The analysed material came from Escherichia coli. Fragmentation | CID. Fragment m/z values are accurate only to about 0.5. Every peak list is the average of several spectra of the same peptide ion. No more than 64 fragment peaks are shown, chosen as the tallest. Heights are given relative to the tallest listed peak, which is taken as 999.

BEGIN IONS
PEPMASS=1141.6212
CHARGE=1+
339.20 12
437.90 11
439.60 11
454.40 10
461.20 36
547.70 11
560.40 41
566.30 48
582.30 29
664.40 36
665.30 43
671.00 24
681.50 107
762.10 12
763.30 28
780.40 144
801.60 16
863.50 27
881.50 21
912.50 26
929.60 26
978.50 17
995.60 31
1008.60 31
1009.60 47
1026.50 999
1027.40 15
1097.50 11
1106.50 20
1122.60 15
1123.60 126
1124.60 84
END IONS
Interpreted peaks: y5 (560.40); y8 (929.60); y9 (1026.50); b6 (681.50); b7 (780.40); b9 (995.60); b8-H2O (863.50); p-H2O (1123.60); y9 iso1 (1027.40)
Possible peptides:
#1 DPQLQVVTNK (99%)
Mods: none | Molecular formula: C49H84N14O17 | Matched intensity: 72% | Cleavages seen: 6 of 9 | Protein: Inner membrane lipoprotein DcrB (dcrB, P0AEE1) | Protein's organism: Escherichia coli | Stretches of unproven order: Q3-Q5, T8-N9